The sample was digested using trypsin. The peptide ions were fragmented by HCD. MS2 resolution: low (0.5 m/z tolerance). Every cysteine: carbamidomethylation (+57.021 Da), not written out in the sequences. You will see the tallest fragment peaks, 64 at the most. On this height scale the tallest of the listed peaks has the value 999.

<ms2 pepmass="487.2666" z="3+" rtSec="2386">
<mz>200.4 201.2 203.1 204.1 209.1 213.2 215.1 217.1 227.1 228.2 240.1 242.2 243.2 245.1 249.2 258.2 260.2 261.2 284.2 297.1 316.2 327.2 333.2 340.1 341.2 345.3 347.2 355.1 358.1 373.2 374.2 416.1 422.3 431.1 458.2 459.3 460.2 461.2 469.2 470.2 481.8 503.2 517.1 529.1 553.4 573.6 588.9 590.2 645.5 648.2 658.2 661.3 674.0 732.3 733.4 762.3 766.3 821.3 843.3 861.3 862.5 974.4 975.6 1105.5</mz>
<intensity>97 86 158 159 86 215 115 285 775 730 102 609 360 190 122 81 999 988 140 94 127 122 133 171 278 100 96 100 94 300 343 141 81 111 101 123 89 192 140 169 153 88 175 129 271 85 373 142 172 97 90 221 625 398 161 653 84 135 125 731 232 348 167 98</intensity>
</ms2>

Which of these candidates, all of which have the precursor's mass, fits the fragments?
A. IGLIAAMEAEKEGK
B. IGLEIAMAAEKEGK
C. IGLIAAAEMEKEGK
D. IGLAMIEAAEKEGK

Result: D, IGLAMIEAAEKEGK. Matching the b and y ions to the spectrum gives 9 for A, 10 for B, 8 for C and 16 for D.

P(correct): 99%
Explained peaks: 204.1 is y2, 284.2 is b3, 327.2 is a4, 333.2 is y3, 355.1 is b4, 431.1 is y8²⁺, 458.2 is a5, 461.2 is y4, 553.4 is y10²⁺, 588.9 is y11²⁺, 590.2 is y5, 645.5 is y12²⁺, 648.2 is b13-H2O²⁺, 661.3 is y6, 674.0 is y13²⁺, 732.3 is y7, 733.4 is y7+i, 861.3 is y8, 862.5 is y8+i, 974.4 is y9, 975.6 is y9+i, 1105.5 is y10